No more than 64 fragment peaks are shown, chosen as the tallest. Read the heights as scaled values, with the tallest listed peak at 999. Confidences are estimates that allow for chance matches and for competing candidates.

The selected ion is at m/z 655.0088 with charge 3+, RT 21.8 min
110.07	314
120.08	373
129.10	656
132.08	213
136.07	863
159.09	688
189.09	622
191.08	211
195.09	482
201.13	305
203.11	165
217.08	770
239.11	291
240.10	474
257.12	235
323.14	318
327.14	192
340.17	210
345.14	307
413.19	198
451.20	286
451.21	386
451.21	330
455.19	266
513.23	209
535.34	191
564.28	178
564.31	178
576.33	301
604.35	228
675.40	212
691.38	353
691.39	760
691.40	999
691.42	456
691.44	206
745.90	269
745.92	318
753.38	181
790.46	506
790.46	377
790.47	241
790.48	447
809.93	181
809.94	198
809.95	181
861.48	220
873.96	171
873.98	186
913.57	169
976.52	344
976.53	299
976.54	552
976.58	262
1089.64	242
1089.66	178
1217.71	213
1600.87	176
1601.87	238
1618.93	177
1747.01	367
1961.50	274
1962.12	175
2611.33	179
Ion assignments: immonium F = 120.08, immonium W = 159.09, a2 = 189.09, b2 = 217.08, b3-H2O = 327.14, b3 = 345.14, b4-H2O = 455.19, y5 = 604.35, y6 = 691.39, y13++ = 745.90, y7 = 790.46, y14++ = 809.94, y15++ = 873.96, y8 = 976.53, y9 = 1089.64, y10 = 1217.71, y14-H2O = 1600.87, y14-NH3 = 1601.87, y14 = 1618.93
ID: SEQQSSVQLWVSFGRKP [confident, 99%]
Mods: none; Formula: C87H135N25O27; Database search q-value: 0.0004; Protein match: Sortilin-related receptor (SORL1, Q92673); Species: Homo sapiens

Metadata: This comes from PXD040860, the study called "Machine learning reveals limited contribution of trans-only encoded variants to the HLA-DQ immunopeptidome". This one is from Homo sapiens. HLA-DQ-bound peptides were purified with an HLA-DQ-specific antibody from 16 HLA-homozygous B lymphoblastoid cell lines covering 14 frequent HLA-DQ molecules. The data were used to train and evaluate a peptide presentation predictor and to test whether trans-only HLA-DQ alpha/beta variants contribute to the HLA-DQ immunopeptidome. Each cell line's eluate was fractionated by reversed-phase HPLC, and each fraction was run separately. Sample details: run type: fraction series; strain: IHW09060; material: HLA-homozygous B lymphoblastoid cells; medium: RPMI with 15% fetal bovine serum and sodium pyruvate; extract: HLA-DQ-bound peptides (SPVL3 antibody affinity eluate); fraction: RP-HPLC fraction 23. Enzyme: none (no digestion step). Acquired on TripleTOF 5600.